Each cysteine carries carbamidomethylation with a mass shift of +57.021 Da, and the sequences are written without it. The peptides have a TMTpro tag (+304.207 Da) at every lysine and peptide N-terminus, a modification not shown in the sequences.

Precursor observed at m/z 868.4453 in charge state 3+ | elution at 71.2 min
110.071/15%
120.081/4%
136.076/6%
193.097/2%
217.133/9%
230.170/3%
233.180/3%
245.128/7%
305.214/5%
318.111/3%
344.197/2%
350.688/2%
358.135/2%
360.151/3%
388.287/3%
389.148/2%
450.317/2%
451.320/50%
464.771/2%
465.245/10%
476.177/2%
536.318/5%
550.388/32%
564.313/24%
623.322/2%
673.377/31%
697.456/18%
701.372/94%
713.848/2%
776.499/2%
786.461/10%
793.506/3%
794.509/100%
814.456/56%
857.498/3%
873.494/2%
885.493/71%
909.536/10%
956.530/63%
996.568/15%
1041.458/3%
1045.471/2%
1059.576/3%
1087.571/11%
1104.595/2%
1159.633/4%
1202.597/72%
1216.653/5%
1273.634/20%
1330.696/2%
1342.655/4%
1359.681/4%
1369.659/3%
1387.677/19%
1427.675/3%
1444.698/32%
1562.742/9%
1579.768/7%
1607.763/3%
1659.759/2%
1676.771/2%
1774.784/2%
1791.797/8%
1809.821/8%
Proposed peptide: CVHLAAMDANGYSDPFVK
Estimated confidence: 0.99
Modified residues: only the fixed ones
Formula: C103[13C]14H181N25[15N]4O33S2
Monoisotopic mass: 2602.3169 Da
Precursor mass error: -1.1 ppm
Backbone bonds with an ion: 17 of 17
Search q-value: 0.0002
Protein match: Rabphilin-3A (Rph3a, P47709)
Protein positions: 564-581
Protein's organism: Rattus norvegicus
Residues the ladder does not order: none
Annotation: 110.071: imm(H), 120.081: imm(F), 136.076: imm(Y), 217.133: PF-CO internal, 245.128: PF internal, 305.214: tag ion, 318.111: AMD internal, 344.197: PFV internal, 358.135: DANG internal, 389.148: AAMD internal, 451.320: y1, 465.245: b1, 536.318: a2, 550.388: y2, 564.313: b2, 673.377: a3, 697.456: y3, 701.372: b3, 713.848: b11-H2O^2, 776.499: y4-H2O, 786.461: a4, 794.509: y4, 814.456: b4, 857.498: a5, 885.493: b5, 909.536: y5, 956.530: b6, 996.568: y6, 1059.576: a7, 1087.571: b7, 1159.633: y7, 1202.597: b8, 1216.653: y8, 1273.634: b9, 1330.696: y9, 1359.681: a10, 1369.659: b10-H2O, 1387.677: b10, 1427.675: b11-NH3, 1444.698: b11, 1579.768: a12, 1607.763: b12, 1676.771: b13-H2O, 1791.797: b14-H2O, 1809.821: b14

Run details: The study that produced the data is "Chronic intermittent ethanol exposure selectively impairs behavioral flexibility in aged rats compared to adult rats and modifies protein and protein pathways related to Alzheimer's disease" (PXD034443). Sample origin: Rattus norvegicus. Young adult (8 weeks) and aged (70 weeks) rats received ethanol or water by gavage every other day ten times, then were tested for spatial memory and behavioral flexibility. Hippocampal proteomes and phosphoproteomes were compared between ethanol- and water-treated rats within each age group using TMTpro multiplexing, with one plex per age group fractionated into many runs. Experimental condition: material: hippocampus; time: aged (70 weeks old at start); tmt mix: ethanol gavage and water gavage rats; fraction: 17. Enzymatic digestion was performed using trypsin. Tandem mass spectra were obtained on Q Exactive HF.